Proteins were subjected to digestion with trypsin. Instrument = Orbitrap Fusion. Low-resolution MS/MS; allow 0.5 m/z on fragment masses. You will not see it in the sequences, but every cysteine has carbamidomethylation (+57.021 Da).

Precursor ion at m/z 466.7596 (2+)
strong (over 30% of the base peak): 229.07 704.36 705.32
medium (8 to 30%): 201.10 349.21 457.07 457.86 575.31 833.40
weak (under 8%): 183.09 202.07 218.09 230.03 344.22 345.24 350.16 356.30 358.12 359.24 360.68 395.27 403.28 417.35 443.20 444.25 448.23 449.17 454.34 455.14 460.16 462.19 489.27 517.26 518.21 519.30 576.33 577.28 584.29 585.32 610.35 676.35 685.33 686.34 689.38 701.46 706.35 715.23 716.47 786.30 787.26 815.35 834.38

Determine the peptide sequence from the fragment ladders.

Taking the precursor at m/z 466.7596 with its charge of 2+, we get a neutral mass of 931.505 Da.

y ions, from the C-terminus, starting at water plus a proton (19.018):
y2 218.09: +199.07 = a gap, perhaps A + K/Q
y3 349.21: +131.12 = M
y4 462.19: +112.98 = L/I
y5 575.31: +113.12 = L/I
y6 704.36: +129.05 = E
y7 833.40: +129.04 = E
Gap from the last y ion to MH+: 99.11 = V

Starting from a proton (1.007), the b series reads from the N-terminus:
b2 229.07: +228.06 = a gap, perhaps D + L/I, or E + V, or M + P, or N + N
b3 358.12: +129.05 = E
b5 584.29: +226.17 = a gap, perhaps E + P, or L/I + L/I
b6 715.23: +130.94 = M
b7 786.30: +71.07 = A
The last b ion falls 128.20 short of MH+ minus water, which corresponds to K/Q

The assignment is VEELIMAK, and calculation gives its mass as 931.505 Da. The steps do not tell L from I or K from Q, so the letters chosen there are not shown by the ladders.

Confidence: 99%
Marked peaks: 218.09 y2 | 349.21 y3 | 462.19 y4 | 575.31 y5 | 704.36 y6 | 833.40 y7 | 417.35 y7^2+ | 229.07 b2 | 358.12 b3 | 584.29 b5 | 715.23 b6 | 786.30 b7 | 443.20 a4 | 201.10 a2 or y2-NH3 | 457.86 precursor-H2O^2+ | 350.16 y3 M+1 | 359.24 b3 M+1 | 576.33 y5 M+1 | 585.32 b5 M+1 | 705.32 y6 M+1 | 787.26 b7 M+1 | 834.38 y7 M+1